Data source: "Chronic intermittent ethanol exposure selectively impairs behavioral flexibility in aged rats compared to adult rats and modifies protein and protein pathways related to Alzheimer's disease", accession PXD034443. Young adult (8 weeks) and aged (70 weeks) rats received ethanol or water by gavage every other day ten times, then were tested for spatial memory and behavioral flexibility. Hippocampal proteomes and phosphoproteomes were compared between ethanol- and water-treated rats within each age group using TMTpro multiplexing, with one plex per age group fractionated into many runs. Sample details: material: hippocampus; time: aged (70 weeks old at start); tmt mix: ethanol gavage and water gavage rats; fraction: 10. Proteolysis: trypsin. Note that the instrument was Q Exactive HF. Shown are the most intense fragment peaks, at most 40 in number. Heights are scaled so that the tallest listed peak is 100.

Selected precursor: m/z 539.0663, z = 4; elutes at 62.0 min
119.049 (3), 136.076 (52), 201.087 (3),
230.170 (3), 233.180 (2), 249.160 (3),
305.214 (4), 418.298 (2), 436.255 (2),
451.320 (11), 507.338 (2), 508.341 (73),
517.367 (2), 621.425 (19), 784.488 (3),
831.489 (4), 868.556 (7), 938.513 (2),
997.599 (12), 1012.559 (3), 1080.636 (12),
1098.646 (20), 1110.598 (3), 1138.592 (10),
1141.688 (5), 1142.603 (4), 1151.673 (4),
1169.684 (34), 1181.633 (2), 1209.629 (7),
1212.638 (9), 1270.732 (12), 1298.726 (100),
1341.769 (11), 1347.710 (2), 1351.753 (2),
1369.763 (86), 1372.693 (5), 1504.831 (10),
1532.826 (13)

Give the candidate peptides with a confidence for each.
[+304.2071]-MK[+304.2071]ETAEAYLGK[+304.2071]
Probability correct: 0.99

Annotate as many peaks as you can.
imm. Y (136.08) | internal AE (201.09) | whole tag (305.21) | b1 (436.26) | y1 (451.32) | y2 (508.34) | y3 (621.43) | y4 (784.49) | b2 (868.56) | b3 (997.60) | b4-H2O (1080.64) | b4 (1098.65) | a5 (1141.69) | b5-H2O (1151.67) | b5 (1169.68) | a6 (1270.73) | b6 (1298.73) | a7 (1341.77) | b7-H2O (1351.75) | b7 (1369.76) | a8 (1504.83) | b8 (1532.83)

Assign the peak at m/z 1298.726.
The ion at m/z 1298.726 is b6, corresponding to the first 6 residues (MKETAE), charge 1+.

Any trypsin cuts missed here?
Missed cleavage count: 1; located after K2.

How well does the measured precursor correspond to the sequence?
The theoretical m/z is 539.0669, which gives an error of -1.1 ppm.